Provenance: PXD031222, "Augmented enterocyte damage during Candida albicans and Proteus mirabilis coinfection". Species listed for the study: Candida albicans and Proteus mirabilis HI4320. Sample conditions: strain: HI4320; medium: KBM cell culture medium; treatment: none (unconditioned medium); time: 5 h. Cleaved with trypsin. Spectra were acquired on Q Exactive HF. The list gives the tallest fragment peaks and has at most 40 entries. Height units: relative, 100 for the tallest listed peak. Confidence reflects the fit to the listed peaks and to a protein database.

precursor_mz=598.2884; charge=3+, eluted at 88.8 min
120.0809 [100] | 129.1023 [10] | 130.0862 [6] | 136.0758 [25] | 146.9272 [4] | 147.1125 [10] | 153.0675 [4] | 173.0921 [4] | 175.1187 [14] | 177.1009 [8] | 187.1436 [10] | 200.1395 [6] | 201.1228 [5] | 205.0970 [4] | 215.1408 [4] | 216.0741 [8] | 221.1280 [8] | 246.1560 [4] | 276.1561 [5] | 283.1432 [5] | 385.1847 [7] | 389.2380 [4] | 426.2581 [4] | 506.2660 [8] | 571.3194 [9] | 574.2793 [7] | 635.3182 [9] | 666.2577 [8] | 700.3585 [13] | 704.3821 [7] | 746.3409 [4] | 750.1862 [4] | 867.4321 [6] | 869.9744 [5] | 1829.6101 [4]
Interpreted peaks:
* 120.08 = immonium F
* 129.10 = y1-18
* 130.09 = y1-17
* 136.08 = immonium Y
* 147.11 = y1
* 201.12 = int(SI)
* 276.16 = y2
* 389.24 = y3
* 666.26 = b6
* 704.38 = y6
Peptide matches: {"HQNNDGLFYDSIIEK": "90%"}
Mods: none
Bond coverage: 5 of 14
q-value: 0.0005
Species: Proteus mirabilis
Measured neutral mass: 1791.843 Da
Residues the ladder does not order: H1-G6, L7-Y9, D10-I12